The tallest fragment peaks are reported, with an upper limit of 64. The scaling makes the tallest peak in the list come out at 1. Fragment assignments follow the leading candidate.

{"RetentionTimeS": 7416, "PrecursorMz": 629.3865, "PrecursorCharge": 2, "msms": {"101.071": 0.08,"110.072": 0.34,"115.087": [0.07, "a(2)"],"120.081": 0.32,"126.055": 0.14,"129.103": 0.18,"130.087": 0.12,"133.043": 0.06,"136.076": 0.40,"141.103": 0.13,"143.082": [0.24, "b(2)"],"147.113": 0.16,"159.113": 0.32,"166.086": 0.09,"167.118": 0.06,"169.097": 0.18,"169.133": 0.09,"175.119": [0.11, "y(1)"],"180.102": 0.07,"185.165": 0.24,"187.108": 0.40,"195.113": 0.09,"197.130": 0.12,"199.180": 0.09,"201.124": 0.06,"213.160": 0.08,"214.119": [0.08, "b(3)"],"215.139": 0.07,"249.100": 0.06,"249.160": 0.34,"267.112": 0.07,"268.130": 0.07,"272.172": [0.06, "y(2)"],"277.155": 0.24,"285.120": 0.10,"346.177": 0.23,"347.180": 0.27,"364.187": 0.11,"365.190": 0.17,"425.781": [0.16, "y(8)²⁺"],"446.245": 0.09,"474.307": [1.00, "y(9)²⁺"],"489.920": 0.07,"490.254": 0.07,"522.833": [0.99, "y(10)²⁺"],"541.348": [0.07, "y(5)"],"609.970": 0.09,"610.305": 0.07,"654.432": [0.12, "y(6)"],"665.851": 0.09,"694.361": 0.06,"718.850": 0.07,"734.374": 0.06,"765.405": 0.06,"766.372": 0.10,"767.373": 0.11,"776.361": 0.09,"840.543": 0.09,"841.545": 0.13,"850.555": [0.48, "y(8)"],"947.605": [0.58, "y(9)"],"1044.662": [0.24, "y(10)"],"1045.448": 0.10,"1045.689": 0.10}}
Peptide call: AAAPPPVLVAVPR [secure, 99%]
Mods: none; Theoretical neutral mass: 1256.7605 Da; Precursor mass error: -1.6 ppm; Matched intensity: 37%; Cleavages seen: 8 of 12; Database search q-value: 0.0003; Protein: RNA-binding protein 34 (RBM34, A0A8V0Y6A1); Species: Gallus gallus; Measured neutral mass: 1256.758 Da; Order taken from the database: P6-V7, V9-V11

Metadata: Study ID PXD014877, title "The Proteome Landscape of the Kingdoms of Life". Sample details: organism: Gallus gallus; fraction: high-pH fraction 7. Cleaved with trypsin. Peptides were fragmented with HCD and the spectra were recorded on Q Exactive.